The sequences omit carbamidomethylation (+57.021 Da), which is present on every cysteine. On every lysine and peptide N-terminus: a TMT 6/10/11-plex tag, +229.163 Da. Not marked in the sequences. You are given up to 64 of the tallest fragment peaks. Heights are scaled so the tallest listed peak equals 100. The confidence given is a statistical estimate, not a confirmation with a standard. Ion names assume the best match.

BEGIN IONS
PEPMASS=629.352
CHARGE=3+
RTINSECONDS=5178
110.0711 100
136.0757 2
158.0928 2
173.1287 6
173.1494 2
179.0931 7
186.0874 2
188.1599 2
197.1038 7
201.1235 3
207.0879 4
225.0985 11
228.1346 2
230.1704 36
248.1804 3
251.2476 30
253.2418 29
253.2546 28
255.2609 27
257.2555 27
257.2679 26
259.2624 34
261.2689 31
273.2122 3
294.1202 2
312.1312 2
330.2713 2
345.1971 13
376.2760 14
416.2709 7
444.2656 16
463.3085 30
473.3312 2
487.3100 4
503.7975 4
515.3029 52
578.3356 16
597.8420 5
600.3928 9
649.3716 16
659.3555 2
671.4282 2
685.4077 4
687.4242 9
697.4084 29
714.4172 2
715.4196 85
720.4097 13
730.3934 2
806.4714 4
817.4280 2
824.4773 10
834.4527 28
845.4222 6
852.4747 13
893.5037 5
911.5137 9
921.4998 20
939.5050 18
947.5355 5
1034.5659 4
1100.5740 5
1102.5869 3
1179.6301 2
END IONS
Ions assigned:
m/z 110.0711: imm H
m/z 158.0928: NA-CO internal
m/z 173.1287: LS-CO internal
m/z 186.0874: NA internal
m/z 197.1038: SH-CO internal
m/z 201.1235: LS internal
m/z 207.0879: SH-H2O internal
m/z 225.0985: SH internal
m/z 228.1346: IN internal
m/z 230.1704: cleaved tag
m/z 294.1202: SHS-H2O internal
m/z 312.1312: SHS internal
m/z 345.1971: b1
m/z 376.2760: y1
m/z 416.2709: a2
m/z 444.2656: b2
m/z 463.3085: y2
m/z 487.3100: a3
m/z 515.3029: b3
m/z 578.3356: y3
m/z 649.3716: y4
m/z 687.4242: a5
m/z 697.4084: b5-H2O
m/z 715.4196: b5
m/z 720.4097: y5
m/z 817.4280: y6-NH3
m/z 824.4773: a6
m/z 834.4527: y6
m/z 852.4747: b6
m/z 911.5137: a7
m/z 921.4998: b7-H2O
m/z 939.5050: b7
m/z 947.5355: y7
m/z 1034.5659: y8
Best candidate: DVALSHSINAADSK
Estimated probability: 99%
Alternatives: none close
Chemical formula: C75[13C]8H138N20[15N]2O27; Calculated monoisotopic mass: 1885.0311 Da; Intensity explained: 66%; Bond coverage: 12 of 13; Source protein: Very long-chain fatty acid transport protein (MGAL_10B004776, A0A8B6EA75); Protein positions: 189-202; Organism: Mytilus galloprovincialis; Precursor neutral mass: 1885.034 Da

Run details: The sample was prepared from Mytilus galloprovincialis. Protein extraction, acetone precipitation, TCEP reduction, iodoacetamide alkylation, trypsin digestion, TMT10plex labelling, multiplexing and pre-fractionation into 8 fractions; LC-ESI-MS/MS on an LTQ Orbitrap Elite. Experimental condition: material: oocytes; multiplexed conditions: seawater control, DMSO 1.5 M, ethylene glycol 1.5 M, each cryoprotectant with flash freezing or monitored slow freezing; fraction: 4. The digest was prepared with trypsin. Instrument: LTQ Orbitrap Elite.